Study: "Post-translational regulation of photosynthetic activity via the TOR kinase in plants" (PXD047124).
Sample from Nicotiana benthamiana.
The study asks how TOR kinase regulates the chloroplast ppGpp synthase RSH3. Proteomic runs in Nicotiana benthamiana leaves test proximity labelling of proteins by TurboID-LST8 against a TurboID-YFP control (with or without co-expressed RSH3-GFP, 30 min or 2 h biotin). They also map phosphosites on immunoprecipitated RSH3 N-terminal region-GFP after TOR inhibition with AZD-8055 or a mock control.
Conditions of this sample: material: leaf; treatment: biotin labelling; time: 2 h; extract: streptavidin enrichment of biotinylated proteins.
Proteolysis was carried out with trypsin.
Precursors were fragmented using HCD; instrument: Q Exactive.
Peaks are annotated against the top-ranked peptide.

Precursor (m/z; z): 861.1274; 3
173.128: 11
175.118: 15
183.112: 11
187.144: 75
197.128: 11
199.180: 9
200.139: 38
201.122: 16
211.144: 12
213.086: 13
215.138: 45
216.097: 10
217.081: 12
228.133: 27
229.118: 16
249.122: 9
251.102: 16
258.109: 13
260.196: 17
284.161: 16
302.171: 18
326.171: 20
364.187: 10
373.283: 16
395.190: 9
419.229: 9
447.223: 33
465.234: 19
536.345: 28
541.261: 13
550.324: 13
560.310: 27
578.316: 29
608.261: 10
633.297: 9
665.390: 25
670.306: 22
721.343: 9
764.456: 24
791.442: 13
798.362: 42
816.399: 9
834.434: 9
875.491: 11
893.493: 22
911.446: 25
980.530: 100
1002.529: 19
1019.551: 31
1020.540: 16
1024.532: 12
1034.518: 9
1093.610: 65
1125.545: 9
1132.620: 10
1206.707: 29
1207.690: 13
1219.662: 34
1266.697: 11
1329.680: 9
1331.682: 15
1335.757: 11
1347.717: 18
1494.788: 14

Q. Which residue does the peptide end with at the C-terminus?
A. K, lysine.

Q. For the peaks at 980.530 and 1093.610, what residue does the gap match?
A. Spacing 113.080 -> leucine or isoleucine (L/I), residue mass 113.084.

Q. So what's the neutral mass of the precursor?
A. 2580.360 Da, where the mass equals 3 times (m/z − 1.00728).

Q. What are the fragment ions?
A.
260.20	y2 +LK
373.28	y3 +L
187.14	y3 2+
536.35	y4 +Y
665.39	y5 +E
764.46	y6 +V
893.49	y7 +E
980.53	y8 +S
1093.61	y9 +L
1206.71	y10 +L
1002.53	y17 2+
215.14	b2 +TL
302.17	b3 +S
465.23	b4 +Y
578.32	b5 +L
875.49	y7-H2O
197.13	b2-H2O
284.16	b3-H2O
447.22	b4-H2O
560.31	b5-H2O
550.32	a5
173.13	internal LS-CO
183.11	internal LS-H2O
201.12	internal LS
211.14	internal LP
213.09	internal PD
216.10	internal SQ
217.08	internal SE
229.12	internal DL
251.10	internal SY
258.11	internal QE
326.17	internal LPD
364.19	internal LSY
541.26	internal PDLSQ
670.31	internal PDLSQE

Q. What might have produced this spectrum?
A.
* TLSYLPDLSQEQLLSEVEYLLK (99%)

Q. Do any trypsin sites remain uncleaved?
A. No, none.

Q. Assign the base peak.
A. The ion y8 accounts for m/z 980.530: the last 8 residues (SEVEYLLK), charge 1+.